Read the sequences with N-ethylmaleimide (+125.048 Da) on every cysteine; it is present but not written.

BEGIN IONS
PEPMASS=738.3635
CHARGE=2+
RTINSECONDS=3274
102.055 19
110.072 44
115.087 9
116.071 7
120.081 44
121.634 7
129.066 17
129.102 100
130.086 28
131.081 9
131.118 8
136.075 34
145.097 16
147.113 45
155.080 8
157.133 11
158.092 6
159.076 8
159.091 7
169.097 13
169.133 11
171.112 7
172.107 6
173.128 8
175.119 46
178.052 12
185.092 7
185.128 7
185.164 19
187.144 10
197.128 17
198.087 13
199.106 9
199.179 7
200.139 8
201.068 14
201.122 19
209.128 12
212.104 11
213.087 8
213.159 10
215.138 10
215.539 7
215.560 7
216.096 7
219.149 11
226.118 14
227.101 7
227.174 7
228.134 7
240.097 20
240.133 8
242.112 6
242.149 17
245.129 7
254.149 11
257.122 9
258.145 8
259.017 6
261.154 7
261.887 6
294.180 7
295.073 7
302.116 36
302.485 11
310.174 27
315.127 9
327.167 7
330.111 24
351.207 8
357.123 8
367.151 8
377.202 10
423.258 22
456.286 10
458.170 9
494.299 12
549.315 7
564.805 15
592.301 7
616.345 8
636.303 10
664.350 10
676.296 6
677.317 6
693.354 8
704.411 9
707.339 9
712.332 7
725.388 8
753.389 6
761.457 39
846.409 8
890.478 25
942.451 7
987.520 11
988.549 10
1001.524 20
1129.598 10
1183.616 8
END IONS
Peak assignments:
  102.06 imm(E)
  129.10 y1-H2O
  130.09 y1-NH3
  136.08 imm(Y)
  147.11 y1
  302.12 a2
  310.17 y2
  315.13 internal QEG
  330.11 b2
  423.26 y3
  458.17 b3
  494.30 y4
  564.81 y10-H2O++
  761.46 y7
  1001.52 y9-NH3
  1129.60 y10-NH3
Candidates:
1) TCQQEGPLALYK - secure
Molecular formula: C65H102N16O21S
Error: -0.1 ppm
Backbone bonds with an ion: 7 of 11
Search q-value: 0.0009
Protein match: Solute carrier family 25 member 34 (Slc25a34, Q5XIF9)
Position in protein: 272-283
Neutral mass: 1474.712 Da
Order not shown by the fragments: T1-C2, Q4-E5, G6-L8

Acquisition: Sample from Rattus norvegicus. Sample conditions: material: cardiac mitochondria; treatment: ex vivo ischemia-reperfusion; medium: hyperglycemic Krebs-Henseleit buffer. The protein sample was treated with trypsin for digestion. Analysis was carried out on Q Exactive HF.